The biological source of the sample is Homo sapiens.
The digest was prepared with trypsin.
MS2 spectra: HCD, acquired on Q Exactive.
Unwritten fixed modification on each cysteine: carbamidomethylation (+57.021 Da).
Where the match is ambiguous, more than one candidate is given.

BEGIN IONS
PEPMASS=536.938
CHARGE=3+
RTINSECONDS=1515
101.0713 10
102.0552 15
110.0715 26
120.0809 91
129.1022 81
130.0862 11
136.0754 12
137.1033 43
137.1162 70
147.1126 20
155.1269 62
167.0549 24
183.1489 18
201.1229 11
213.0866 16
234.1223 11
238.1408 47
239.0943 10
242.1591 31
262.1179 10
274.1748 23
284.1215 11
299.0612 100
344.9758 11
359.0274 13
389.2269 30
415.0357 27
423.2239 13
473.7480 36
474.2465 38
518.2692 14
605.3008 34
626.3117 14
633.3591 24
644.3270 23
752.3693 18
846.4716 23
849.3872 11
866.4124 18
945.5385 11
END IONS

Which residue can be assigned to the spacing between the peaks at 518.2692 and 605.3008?
A difference of 87.0316 is observed; it matches serine (S), residue mass 87.0320.

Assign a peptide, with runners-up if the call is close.
K(+8.01)HPDASVNFSEFSK(+8.01) - 99%

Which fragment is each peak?
| m/z | ion |
|---|---|
| 102.0552 | imm. E |
| 110.0715 | imm. H |
| 120.0809 | imm. F |
| 137.1162 | y1-18 |
| 155.1269 | y1 |
| 242.1591 | y2 |
| 274.1748 | b2 |
| 284.1215 | int PDA |
| 389.2269 | y3 |
| 518.2692 | y4 |
| 605.3008 | y5 |
| 626.3117 | b6-18 |
| 644.3270 | b6 |
| 752.3693 | y6 |
| 849.3872 | y7-17 |
| 866.4124 | y7 |

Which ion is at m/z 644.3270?
The m/z 644.3270 peak is b6, meaning the first 6 residues (KHPDAS), charge 1+.

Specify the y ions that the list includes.
y1, y2, y3, y4, y5, y6 and y7.

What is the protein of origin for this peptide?
High mobility group protein B1 (HMGB1, P09429), residues 30 to 43.